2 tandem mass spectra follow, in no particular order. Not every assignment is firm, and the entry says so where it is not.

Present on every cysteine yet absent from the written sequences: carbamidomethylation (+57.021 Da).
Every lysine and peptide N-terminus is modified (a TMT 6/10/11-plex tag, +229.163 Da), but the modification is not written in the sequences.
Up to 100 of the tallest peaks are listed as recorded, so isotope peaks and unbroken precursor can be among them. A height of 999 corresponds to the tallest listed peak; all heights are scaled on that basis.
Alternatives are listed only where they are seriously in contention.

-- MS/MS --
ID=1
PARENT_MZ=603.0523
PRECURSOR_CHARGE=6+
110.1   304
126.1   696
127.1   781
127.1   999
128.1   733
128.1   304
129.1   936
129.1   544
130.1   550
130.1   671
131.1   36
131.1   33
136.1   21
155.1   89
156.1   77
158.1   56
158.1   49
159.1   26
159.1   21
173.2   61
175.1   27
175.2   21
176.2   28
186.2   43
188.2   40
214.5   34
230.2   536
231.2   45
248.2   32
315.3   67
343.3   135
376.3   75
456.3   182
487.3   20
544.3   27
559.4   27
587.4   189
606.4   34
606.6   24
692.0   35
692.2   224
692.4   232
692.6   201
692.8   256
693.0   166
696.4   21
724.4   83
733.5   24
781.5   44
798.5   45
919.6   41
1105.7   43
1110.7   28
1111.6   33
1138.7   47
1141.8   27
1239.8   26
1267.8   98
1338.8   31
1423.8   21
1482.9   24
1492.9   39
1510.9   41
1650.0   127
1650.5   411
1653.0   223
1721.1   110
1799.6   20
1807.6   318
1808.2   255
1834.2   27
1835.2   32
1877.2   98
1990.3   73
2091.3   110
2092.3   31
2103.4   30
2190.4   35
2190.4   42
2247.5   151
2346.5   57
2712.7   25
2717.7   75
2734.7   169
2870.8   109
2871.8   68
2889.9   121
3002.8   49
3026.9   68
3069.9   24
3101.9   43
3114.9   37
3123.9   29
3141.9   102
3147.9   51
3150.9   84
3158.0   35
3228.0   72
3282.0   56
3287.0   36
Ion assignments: -
Rank 1: no reliable match

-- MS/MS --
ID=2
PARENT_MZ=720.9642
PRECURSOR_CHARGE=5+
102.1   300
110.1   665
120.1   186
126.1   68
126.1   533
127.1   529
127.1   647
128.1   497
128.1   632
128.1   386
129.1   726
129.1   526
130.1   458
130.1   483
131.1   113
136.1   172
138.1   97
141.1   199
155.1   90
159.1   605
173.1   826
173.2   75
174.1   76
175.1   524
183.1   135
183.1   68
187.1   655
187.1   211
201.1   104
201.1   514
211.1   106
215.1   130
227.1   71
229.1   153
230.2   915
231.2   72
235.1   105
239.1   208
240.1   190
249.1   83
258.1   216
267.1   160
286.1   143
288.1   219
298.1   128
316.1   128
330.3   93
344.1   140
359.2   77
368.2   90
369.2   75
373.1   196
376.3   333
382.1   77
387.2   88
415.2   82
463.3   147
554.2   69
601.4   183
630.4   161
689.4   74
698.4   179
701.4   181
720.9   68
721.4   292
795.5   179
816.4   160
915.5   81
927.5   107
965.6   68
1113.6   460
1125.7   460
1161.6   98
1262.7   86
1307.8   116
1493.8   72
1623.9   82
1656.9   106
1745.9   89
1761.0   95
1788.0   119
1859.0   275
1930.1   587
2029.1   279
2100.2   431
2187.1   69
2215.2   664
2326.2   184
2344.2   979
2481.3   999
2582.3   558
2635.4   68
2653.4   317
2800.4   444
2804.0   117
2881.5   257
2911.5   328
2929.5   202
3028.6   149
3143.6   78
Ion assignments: -
Rank 1: no confident match

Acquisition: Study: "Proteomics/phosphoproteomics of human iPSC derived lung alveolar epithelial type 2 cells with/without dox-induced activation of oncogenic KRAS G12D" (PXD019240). Organism: Homo sapiens. The sample: strain: iPSC line with NKX2-1 GFP and SFTPC tdTomato reporters; material: iPSC-derived alveolar epithelial type 2 cells; genotype: doxycycline-inducible KRAS G12D in AAVS1; extract: whole proteome; tmt mix: doxycycline vs vehicle. Digested with trypsin. The mass spectrometer was Q Exactive HF-X. MS2 resolution: low (0.5 m/z tolerance).